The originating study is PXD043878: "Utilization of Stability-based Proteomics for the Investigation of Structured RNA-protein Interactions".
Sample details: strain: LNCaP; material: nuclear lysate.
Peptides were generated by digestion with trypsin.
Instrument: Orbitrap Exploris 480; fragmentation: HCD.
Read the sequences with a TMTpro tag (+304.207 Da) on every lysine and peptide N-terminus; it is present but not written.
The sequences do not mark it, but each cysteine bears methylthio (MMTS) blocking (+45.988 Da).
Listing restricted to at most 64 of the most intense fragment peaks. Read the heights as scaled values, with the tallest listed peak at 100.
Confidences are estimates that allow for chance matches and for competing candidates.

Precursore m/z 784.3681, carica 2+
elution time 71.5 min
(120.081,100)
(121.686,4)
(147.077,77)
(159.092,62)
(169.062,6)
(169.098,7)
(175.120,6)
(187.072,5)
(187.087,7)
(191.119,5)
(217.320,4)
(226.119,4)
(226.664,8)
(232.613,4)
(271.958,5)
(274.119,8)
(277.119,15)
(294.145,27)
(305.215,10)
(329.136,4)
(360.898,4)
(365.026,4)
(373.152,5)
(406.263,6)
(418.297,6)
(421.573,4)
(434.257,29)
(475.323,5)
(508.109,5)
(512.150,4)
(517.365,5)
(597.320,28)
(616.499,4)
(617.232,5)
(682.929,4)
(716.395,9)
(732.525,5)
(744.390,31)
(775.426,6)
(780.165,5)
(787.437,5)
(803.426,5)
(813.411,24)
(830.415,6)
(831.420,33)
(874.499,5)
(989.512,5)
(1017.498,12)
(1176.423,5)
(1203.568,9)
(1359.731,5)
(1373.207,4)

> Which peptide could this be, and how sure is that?
EYFSWEGAFQ (prob. 99%)

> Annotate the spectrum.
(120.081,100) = imm. F
(121.686,4) = n/a
(147.077,77) = y1
(159.092,62) = imm. W
(169.062,6) = int(EG-H2O)
(169.098,7) = n/a
(175.120,6) = n/a
(187.072,5) = int(EG)
(187.087,7) = n/a
(191.119,5) = n/a
(217.320,4) = n/a
(226.119,4) = n/a
(226.664,8) = n/a
(232.613,4) = n/a
(271.958,5) = n/a
(274.119,8) = int(SW)
(277.119,15) = y2-NH3
(294.145,27) = y2
(305.215,10) = cleaved tag
(329.136,4) = n/a
(360.898,4) = n/a
(365.026,4) = n/a
(373.152,5) = int(WEG)
(406.263,6) = a1
(418.297,6) = n/a
(421.573,4) = n/a
(434.257,29) = b1
(475.323,5) = n/a
(508.109,5) = n/a
(512.150,4) = n/a
(517.365,5) = n/a
(597.320,28) = b2
(616.499,4) = n/a
(617.232,5) = n/a
(682.929,4) = n/a
(716.395,9) = a3
(732.525,5) = n/a
(744.390,31) = b3
(775.426,6) = n/a
(780.165,5) = n/a
(787.437,5) = n/a
(803.426,5) = a4
(813.411,24) = b4-H2O
(830.415,6) = n/a
(831.420,33) = b4
(874.499,5) = n/a
(989.512,5) = a5
(1017.498,12) = b5
(1176.423,5) = n/a
(1203.568,9) = b7
(1359.731,5) = n/a
(1373.207,4) = n/a